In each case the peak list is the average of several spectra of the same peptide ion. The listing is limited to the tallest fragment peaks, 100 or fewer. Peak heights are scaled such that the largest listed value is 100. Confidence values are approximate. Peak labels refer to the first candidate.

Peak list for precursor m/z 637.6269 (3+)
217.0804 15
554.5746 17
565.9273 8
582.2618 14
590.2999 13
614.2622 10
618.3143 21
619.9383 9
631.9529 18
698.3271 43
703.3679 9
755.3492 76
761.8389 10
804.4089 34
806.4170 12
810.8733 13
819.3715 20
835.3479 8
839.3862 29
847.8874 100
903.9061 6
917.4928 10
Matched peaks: y(6) = 703.3679; y(7) +T = 804.4089; y(8) +L = 917.4928; y(11)(2+) +GNF = 618.3143; y(12)(2+) +C[Carbamidomethyl] = 698.3271; y(13)(2+) +N = 755.3492; y(14)(2+) +Q = 819.3715; y(15)(2+) +G = 847.8874; b(2) +SE = 217.0804; y(14)-NH3(2+) = 810.8733
Best candidate: SEGQNC[Carbamidomethyl]GNFLTDRPSTK
Assignment confidence: confident
Mods: carbamidomethylation on C6; Theoretical neutral mass: 1909.8588 Da; Bonds covered: 8 of 16; Order not fixed by the main ion series: S1-E2, G7-F9, D12-K17

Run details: The material is from Zea mays. The technique used to fragment the peptides was CID.